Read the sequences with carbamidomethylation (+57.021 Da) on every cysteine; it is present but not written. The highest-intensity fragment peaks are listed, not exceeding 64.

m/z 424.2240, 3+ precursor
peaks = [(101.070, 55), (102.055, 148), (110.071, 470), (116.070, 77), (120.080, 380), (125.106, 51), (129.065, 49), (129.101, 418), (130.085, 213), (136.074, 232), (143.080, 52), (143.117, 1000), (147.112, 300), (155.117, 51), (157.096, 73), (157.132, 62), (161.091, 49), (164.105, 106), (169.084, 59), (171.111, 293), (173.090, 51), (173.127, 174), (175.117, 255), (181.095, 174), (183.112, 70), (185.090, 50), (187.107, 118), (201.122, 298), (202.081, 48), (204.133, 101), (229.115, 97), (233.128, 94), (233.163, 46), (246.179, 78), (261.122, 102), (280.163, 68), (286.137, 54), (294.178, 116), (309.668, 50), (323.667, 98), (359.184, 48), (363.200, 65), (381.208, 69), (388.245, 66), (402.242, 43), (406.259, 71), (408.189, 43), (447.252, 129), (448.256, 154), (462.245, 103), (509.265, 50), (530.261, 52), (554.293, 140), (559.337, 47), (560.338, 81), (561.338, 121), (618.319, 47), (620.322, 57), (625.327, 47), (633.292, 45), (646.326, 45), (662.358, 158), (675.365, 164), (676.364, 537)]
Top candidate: SATLCLAYLMK, low, 45%; alternatively SATLCIAYLMK, low, 45%
Measured neutral mass: 1269.650 Da
Fragment annotation for the leading candidate: 147.11: y1 | 554.29: y4 | 625.33: y5 | 646.33: b6 | 129.10: y1-H2O | 130.09: y1-NH3 | 261.12: y2-NH3 | 136.07: imm. Y

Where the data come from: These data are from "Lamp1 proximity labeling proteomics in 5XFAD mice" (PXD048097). Sample: Mus musculus. Sample details: treatment: proximity labeling with Lamp1 bait. The protease here was trypsin. For these measurements the instrument was Q Exactive and fragmentation was done by HCD.